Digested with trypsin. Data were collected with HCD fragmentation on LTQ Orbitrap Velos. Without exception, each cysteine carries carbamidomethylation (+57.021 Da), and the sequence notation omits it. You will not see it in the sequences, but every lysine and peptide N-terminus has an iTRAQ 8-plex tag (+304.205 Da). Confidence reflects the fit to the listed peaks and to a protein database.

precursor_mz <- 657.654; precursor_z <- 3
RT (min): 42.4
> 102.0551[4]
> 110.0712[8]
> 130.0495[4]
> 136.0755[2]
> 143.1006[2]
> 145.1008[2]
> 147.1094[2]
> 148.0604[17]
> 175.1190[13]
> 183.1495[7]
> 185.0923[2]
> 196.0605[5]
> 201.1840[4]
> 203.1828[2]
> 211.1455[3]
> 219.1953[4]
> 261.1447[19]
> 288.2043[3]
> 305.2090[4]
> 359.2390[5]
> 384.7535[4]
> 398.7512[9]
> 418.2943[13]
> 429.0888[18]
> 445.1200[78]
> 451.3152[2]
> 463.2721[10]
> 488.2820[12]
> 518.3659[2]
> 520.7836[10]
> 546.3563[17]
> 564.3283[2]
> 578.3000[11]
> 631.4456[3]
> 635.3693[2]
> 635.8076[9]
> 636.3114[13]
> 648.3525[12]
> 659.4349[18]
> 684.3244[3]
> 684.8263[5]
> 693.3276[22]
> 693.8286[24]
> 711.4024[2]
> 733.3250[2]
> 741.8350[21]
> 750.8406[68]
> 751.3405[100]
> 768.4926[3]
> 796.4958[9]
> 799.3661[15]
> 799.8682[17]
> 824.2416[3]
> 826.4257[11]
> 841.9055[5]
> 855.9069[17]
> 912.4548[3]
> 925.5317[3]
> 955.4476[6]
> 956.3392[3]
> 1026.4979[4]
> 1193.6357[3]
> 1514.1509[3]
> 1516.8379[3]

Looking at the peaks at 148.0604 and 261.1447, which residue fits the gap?
The interval measures 113.0843 and matches leucine or isoleucine (L/I), residue mass 113.0841.

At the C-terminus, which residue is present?
Glutamate [E].

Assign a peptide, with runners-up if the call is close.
{"LQLHEDDDDDPLIE": 0.99}

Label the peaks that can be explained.
mz,ion
102.0551,imm E
110.0712,imm H
130.0495,y1-H2O
148.0604,y1
183.1495,int. PL-CO
211.1455,int. PL
261.1447,y2
305.2090,intact tag
398.7512,b4++
418.2943,b1
463.2721,b5++
518.3659,a2
520.7836,b6++
546.3563,b2
578.3000,b7++
631.4456,a3
635.8076,b8++
636.3114,b8++ isotope
659.4349,b3
684.3244,b9-H2O++
684.8263,b9-H2O++ isotope
693.3276,b9++
693.8286,b9++ isotope
741.8350,b10-H2O++
750.8406,b10++
751.3405,b10++ isotope
768.4926,a4
796.4958,b4
799.3661,b11++
799.8682,b11++ isotope
855.9069,b12++
912.4548,b13++
925.5317,b5

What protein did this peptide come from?
bis(5'-adenosyl)-triphosphatase (Enpp4, A0ABK0LW61, Rattus norvegicus), residues 592 to 605.

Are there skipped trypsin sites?
No site was missed.

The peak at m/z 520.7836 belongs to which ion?
The peak at m/z 520.7836 belongs to b6++, i.e. the first 6 residues (LQLHED), charge 2+.

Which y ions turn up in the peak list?
y1 and y2.